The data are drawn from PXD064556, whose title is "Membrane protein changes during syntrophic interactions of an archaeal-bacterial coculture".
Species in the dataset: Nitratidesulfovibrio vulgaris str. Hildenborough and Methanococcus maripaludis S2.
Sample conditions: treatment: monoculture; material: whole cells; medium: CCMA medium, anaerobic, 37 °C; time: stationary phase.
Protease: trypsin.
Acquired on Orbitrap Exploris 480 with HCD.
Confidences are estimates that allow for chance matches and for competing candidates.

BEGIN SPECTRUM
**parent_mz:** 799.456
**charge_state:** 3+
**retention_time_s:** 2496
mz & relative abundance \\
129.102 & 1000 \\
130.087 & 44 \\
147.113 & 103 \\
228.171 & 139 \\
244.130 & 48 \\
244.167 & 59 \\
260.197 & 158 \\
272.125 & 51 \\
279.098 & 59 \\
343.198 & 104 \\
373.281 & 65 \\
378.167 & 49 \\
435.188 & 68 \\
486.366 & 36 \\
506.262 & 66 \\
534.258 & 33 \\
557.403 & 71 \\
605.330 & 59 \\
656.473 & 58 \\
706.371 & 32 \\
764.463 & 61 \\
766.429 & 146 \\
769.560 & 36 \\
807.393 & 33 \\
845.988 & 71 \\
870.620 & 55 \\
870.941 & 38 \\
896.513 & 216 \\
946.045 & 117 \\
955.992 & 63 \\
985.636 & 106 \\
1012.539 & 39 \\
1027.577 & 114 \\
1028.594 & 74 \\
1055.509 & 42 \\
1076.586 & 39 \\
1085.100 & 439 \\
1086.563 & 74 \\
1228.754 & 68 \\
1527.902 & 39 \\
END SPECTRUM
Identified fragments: y1 +K = 147.113, y2 +L = 260.197, y3 +I = 373.281, y4 +L = 486.366, y5 +A = 557.403, y6 +V = 656.473, y7 +L = 769.560, y9 +DT = 985.636, y11 +DK = 1228.754, y14 +GEI = 1527.902, y15²⁺ +Y = 845.988, y16²⁺ +T = 896.513, y17²⁺ +V = 946.045, y18²⁺ +Y = 1027.577, y19²⁺ +D = 1085.100, y20³⁺ +K = 766.429, b2 +VK = 228.171, b3 +D = 343.198, b4 +Y = 506.262, b5 +V = 605.330, b9 = 1055.509, b15²⁺ = 870.941, b17²⁺ +VA = 955.992, b18²⁺ +L = 1012.539, y1-H2O = 129.102, y1-NH3 = 130.087, y19-NH3²⁺ = 1076.586, int KD = 244.130, int DY = 279.098, int DYV = 378.167
Likeliest peptide: VKDYVTYGEIDKDTLVALILK (almost certain)
Calculated mass: 2395.3250 Da
Share of listed intensity explained: 87%
Bonds covered: 17 of 20
Protein match: Large ribosomal subunit protein uL30 (rpl30, Q6LXD2)
Taxon: Methanococcus maripaludis
Measured neutral mass: 2395.346 Da